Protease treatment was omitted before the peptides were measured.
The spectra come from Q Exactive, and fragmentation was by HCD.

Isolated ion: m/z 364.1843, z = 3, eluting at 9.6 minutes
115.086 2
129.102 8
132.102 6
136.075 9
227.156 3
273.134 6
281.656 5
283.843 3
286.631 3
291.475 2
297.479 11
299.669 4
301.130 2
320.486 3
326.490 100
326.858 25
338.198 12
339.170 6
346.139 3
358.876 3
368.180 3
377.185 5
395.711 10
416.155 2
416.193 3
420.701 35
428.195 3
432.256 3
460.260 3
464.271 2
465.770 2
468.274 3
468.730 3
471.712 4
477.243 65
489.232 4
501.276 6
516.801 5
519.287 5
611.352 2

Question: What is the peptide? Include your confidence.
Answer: HYDRSGRSL
Conf.: confident, 99%

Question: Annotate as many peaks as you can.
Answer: y1 132.102, Imm-Y 136.075, a2 273.134, b4(2+) 286.631, b2 301.130, y6(2+) 338.198, y7(2+) 395.711, b3 416.155, b7-NH3(2+) 428.195, y4 432.256, y8-NH3(2+) 468.730, b8-NH3(2+) 471.712, y8(2+) 477.243, y5-H2O 501.276, y5 519.287

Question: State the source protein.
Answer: THO complex subunit 4 (ALYREF, Q86V81), residues 138 to 146.

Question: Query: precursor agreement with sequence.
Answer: Taking 364.1845 as the calculated m/z, the error equals -0.4 ppm.

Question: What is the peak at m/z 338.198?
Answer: The signal at m/z 338.198 corresponds to y6(2+), namely the last 6 residues (RSGRSL), charge 2+.